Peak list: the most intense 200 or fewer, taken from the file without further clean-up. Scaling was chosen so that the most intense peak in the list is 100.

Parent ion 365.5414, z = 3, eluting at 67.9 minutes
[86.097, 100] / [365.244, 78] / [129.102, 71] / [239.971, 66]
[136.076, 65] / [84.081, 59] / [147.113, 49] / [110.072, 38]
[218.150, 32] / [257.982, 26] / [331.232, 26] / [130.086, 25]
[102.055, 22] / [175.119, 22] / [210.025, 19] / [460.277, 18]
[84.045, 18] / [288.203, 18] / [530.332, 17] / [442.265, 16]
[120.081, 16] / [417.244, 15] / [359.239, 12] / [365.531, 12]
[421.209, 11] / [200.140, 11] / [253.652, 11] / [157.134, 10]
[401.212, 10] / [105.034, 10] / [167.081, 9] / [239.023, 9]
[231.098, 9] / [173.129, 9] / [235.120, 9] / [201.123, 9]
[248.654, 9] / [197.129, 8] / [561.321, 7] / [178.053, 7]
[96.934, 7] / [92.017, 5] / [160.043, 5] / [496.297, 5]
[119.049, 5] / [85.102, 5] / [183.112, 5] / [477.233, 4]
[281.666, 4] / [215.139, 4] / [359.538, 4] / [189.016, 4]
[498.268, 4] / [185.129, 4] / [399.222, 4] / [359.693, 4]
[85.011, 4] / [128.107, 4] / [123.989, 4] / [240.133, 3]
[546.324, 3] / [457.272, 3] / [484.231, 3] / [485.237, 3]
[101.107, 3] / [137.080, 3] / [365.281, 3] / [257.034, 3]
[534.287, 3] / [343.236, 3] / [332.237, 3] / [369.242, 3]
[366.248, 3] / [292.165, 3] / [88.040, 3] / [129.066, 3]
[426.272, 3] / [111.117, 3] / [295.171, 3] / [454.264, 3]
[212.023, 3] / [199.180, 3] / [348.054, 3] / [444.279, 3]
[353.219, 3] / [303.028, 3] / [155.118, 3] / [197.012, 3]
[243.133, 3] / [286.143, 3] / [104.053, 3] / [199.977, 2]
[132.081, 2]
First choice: YKELTELAK [high]
Modified residues: none; Intensity explained: 48%; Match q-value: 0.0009; Species: Drosophila melanogaster; Observed mass: 1093.602 Da; Order taken from the database: Y1-K2
Ions assigned: 84.05 [immonium E-H2O] | 84.08 [immonium K-NH3] | 86.10 [immonium L/I] | 101.11 [immonium K] | 102.06 [immonium E] | 129.10 [y(1)-H2O] | 130.09 [y(1)-NH3] | 136.08 [immonium Y] | 137.08 [immonium Y 13C] | 147.11 [y(1)] | 200.14 [y(2)-H2O] | 201.12 [y(2)-NH3] | 218.15 [y(2)] | 292.17 [b(2)] | 331.23 [y(3)] | 332.24 [y(3) 13C] | 359.54 [parent-H2O 3+] | 421.21 [b(3)] | 442.27 [y(4)-H2O] | 457.27 [y(8)-H2O 2+] | 460.28 [y(4)] | 534.29 [b(4)] | 561.32 [y(5)]

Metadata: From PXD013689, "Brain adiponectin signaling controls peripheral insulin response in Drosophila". The specimen is from Drosophila melanogaster. Co-immunoprecipitation mass spectrometry was used to find endogenous interactors of the Drosophila adiponectin receptor (AdipoR). Myc-tagged AdipoR was pulled down with anti-Myc beads from larvae that express it ubiquitously. Wild-type larvae and larvae expressing an unrelated Myc-tagged seven-pass membrane protein (Smo-myc) served as negative controls, and co-expression with human adiponectin served as a positive control, each in triplicate. Sample details: material: whole larvae lysate; extract: anti-Myc immunoprecipitation. Peptides were generated by digestion with trypsin. Mass spectrometer used: Q Exactive.